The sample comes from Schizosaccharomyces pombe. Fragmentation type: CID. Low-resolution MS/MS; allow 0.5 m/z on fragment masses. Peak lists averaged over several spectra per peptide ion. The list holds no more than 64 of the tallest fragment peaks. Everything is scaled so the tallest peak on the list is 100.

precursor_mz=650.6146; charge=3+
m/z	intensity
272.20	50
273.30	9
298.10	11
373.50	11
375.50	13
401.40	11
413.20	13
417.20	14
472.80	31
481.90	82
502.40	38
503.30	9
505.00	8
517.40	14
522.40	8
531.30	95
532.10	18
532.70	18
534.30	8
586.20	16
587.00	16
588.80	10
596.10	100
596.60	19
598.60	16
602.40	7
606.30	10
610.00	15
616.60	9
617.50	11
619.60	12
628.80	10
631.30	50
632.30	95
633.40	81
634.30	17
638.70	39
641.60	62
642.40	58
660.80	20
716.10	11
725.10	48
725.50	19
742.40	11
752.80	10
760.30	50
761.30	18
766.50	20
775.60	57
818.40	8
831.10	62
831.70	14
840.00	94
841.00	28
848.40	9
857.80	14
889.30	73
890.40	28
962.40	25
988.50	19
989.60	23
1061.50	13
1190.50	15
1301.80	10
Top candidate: HVC[+57.0215]HDPSEVEEETEPR, probability 99%
Mods: carbamidomethylation on C3 | Elemental formula: C79H120N24O32S | Cleavages seen: 10 of 15 | Protein: Vacuolar calcium ion transporter (vcx1, O59768)
Peak annotations: 272.20 [y2+] | 417.20 [b7++] | 472.80 [b8-H2O++] | 481.90 [b8++] | 502.40 [y4+] | 503.30 [y4+ iso1] | 522.40 [b9-H2O++] | 531.30 [b9++] | 534.30 [b4+] | 596.10 [b10++] | 631.30 [y5+] | 725.10 [b12++] | 742.40 [y6-H2O+] | 760.30 [y6+] | 761.30 [y6+ iso1] | 766.50 [b13-H2O++] | 775.60 [b13++] | 840.00 [b14++] | 848.40 [y14-H2O++] | 857.80 [y14++] | 889.30 [y7+] | 890.40 [y7+ iso1] | 962.40 [b8+] | 988.50 [y8+] | 1061.50 [b9+] | 1190.50 [b10+]